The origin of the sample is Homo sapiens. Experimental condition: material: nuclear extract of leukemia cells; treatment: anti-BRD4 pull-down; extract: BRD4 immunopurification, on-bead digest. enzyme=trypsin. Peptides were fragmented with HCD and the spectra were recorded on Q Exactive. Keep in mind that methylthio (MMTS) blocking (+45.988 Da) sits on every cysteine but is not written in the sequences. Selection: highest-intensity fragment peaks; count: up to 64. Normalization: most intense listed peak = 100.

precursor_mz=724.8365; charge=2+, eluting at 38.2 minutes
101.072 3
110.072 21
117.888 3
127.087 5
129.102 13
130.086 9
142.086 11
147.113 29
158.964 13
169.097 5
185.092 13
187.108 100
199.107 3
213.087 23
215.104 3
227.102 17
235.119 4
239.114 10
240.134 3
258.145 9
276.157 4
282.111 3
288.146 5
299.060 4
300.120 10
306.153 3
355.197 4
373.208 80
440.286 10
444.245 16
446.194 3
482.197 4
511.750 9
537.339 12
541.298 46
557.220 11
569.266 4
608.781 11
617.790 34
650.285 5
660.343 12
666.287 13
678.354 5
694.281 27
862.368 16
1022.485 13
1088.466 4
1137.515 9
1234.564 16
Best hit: DVPDSQQ[+0.9840]HPAPEK (55%) or DVPDSQ[+0.9840]QHPAPEK (45%)
From protein: Bromodomain-containing protein 4 (BRD4, O60885)
Precursor neutral mass: 1447.658 Da
Peak identities (top candidate): 101.072 -> imm. Q; 110.072 -> imm. H; 129.102 -> y1-H2O; 130.086 -> y1-NH3; 147.113 -> y1; 169.097 -> int. PA; 185.092 -> int. PD-CO; 187.108 -> a2; 199.107 -> int. PE-CO; 213.087 -> int. PD; 215.104 -> b2; 227.102 -> int. PE; 235.119 -> int. HP; 258.145 -> y2-H2O; 276.157 -> y2; 282.111 -> int. PDS-H2O; 300.120 -> int. PDS; 355.197 -> y3-H2O; 373.208 -> y3; 444.245 -> y4; 482.197 -> int. SQQ[+0.9840]H; 511.750 -> y9 2+; 541.298 -> y5; 557.220 -> int. PDSQQ[+0.9840]; 569.266 -> y10 2+; 608.781 -> y11-H2O 2+; 617.790 -> y11 2+; 660.343 -> y6-H2O; 678.354 -> y6; 694.281 -> int. PDSQQ[+0.9840]H; 1022.485 -> y9; 1137.515 -> y10; 1234.564 -> y11